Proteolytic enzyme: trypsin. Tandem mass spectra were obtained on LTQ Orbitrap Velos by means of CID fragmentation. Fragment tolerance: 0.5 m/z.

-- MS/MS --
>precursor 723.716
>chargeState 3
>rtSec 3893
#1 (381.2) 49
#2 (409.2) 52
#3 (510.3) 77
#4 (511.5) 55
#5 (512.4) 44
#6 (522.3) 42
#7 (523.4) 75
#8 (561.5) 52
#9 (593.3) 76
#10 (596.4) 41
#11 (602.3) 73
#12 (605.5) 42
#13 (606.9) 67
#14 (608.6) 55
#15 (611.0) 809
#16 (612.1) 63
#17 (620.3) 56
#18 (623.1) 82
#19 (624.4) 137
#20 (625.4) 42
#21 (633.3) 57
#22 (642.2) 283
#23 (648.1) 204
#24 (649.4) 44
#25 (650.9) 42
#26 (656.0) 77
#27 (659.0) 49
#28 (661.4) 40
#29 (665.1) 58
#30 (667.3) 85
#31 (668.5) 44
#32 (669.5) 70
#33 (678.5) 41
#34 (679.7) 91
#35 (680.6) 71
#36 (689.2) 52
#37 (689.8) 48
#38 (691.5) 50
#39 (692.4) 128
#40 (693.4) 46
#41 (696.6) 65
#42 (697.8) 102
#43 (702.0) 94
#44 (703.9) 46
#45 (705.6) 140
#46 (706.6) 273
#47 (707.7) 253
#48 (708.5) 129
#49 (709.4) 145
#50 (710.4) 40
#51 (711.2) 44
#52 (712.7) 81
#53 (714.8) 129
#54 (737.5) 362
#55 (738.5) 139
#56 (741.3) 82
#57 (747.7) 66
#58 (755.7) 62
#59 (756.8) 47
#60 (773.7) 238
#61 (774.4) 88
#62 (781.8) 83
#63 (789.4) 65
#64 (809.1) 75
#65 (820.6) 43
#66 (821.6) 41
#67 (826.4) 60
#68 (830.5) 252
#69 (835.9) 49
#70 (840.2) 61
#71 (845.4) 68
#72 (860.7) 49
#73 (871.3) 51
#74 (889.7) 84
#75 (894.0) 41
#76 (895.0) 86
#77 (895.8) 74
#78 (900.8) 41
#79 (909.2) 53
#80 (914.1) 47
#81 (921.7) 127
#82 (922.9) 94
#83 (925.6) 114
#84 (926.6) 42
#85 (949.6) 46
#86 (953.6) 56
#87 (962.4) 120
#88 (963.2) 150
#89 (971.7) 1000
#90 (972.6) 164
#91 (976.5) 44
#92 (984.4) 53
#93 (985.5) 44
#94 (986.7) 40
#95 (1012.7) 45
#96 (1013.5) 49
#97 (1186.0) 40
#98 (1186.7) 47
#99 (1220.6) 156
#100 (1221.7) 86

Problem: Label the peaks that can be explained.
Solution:
* 381.2 = y3 +YAK
* 593.3 = y5 +IV
* 692.4 = y6 +V
* 820.6 = y7 +Q
* 921.7 = y8 +T
* 1220.6 = y11 +PSD
* 611.0 = y11^2
* 773.7 = y14^2 +IPD
* 971.7 = y18^2
* 624.4 = b6
* 737.5 = b7 +I
* 949.6 = b9 +PD
* 895.0 = b17^2
* 625.4 = b6 isotope
* 693.4 = y6 isotope
* 738.5 = b7 isotope
* 922.9 = y8 isotope
* 1221.7 = y11 isotope

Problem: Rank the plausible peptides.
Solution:
1. NIPLDAIPDPSDTQVIVYAK	very high, 99%

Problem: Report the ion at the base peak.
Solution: At m/z 971.7: y18^2, corresponding to the last 18 residues (PLDAIPDPSDTQVIVYAK), charge 2+.